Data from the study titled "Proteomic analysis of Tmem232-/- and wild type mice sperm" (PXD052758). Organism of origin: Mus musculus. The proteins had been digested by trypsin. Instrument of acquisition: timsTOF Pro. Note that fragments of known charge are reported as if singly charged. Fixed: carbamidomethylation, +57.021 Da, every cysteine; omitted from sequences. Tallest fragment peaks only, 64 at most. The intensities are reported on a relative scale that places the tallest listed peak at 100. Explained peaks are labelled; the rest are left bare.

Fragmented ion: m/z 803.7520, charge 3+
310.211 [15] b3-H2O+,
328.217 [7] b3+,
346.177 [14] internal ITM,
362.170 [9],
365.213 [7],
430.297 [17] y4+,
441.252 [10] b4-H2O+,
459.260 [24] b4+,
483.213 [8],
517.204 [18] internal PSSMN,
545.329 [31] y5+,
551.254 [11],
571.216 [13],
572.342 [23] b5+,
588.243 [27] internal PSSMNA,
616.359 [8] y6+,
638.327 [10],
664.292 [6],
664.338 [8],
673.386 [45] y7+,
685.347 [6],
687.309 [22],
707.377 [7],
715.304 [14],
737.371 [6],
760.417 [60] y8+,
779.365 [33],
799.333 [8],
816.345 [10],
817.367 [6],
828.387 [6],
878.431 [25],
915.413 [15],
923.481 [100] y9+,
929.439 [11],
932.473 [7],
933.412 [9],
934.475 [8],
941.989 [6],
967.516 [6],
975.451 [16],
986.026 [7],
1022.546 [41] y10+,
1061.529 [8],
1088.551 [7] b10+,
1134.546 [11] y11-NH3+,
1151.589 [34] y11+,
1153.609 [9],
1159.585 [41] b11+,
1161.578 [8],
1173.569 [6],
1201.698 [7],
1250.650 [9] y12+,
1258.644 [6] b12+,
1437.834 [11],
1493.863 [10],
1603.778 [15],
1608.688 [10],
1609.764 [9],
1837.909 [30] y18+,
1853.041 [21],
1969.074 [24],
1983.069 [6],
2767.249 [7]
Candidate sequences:
* IITMLPSSMNAVEVYSGAN(+0.98)GILK: 99%
PTMs: deamidation on N19; Formula: C106H177N25O34S2; Theoretical neutral mass: 2408.2331 Da; Backbone bonds with an ion: 13 of 22; Organism: Mus musculus; Observed mass: 2408.234 Da; Order taken from the database: I1-T3, P6-N10, G20-K23